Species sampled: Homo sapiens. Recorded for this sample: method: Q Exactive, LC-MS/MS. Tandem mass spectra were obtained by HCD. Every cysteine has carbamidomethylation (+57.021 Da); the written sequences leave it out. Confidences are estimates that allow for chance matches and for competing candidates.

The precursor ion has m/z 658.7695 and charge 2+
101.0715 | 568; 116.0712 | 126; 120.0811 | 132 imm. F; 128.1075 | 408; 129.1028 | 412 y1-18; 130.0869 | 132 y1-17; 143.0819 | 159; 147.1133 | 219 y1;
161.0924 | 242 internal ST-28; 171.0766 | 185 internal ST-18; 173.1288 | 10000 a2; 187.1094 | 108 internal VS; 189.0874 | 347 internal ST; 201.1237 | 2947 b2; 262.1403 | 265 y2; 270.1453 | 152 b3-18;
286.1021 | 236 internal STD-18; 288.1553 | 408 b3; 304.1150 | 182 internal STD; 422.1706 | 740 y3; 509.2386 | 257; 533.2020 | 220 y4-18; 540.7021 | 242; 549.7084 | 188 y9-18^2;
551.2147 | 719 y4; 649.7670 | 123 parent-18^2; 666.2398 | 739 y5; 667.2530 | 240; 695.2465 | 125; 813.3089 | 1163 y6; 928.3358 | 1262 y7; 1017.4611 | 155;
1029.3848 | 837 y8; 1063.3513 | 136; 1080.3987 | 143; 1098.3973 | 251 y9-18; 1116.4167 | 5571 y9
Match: TVSTDFDECDK [0.99]
Calculated mass: 1315.5238 Da | From protein: Carbamoyl-phosphate synthase [ammonia], mitochondrial (CPS1, P31327) | Residues: 1019-1029